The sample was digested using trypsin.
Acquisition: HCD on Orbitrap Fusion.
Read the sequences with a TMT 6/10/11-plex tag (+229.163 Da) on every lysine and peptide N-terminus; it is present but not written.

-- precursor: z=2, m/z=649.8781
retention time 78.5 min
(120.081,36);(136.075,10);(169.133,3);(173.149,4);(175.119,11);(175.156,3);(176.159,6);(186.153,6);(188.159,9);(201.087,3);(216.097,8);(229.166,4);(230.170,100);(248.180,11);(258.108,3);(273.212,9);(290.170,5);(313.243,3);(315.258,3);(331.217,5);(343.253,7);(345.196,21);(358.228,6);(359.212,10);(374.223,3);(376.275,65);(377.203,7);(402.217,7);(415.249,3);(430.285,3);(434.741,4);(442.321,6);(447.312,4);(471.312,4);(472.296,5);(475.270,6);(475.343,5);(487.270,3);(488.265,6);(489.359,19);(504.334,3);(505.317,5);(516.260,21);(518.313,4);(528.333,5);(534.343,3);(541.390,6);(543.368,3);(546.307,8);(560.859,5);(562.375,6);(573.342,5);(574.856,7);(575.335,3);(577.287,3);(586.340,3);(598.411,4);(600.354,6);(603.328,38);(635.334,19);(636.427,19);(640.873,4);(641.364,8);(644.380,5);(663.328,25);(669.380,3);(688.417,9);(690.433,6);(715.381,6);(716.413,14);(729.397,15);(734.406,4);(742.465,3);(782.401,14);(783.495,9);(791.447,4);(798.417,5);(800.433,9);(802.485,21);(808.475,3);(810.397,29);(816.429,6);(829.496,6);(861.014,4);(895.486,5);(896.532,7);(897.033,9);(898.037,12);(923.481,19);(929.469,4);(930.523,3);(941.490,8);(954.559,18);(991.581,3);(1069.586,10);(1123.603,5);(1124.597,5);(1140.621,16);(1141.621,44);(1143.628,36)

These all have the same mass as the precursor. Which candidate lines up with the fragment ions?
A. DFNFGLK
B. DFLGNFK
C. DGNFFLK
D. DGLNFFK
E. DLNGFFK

Best fit: C
Matched b and y ions: 6 for A, 4 for B, 11 for C, 5 for D and 4 for E.

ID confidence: 0.98
Peak assignments: y1 (376.275) | y2 (489.359) | y3 (636.427) | y4 (783.495) | y6 (954.559) | b1 (345.196) | b2 (402.217) | b3 (516.260) | b4 (663.328) | b5 (810.397) | b6 (923.481) | a2 (374.223) | a3 (488.265) | a4 (635.334) | a5 (782.401) | a6 (895.486) | precursor-18^2 (640.873) | precursor-17^2 (641.364) | imm(F) (120.081) | cleaved tag (230.170)
Probably co-isolated: ELTAFKPSIEK (3+, m/z 650.73): b2 (472.296) | y2 (505.317) | b3 (573.342) | b4 (644.380) | b5 (791.447) | y5 (802.485)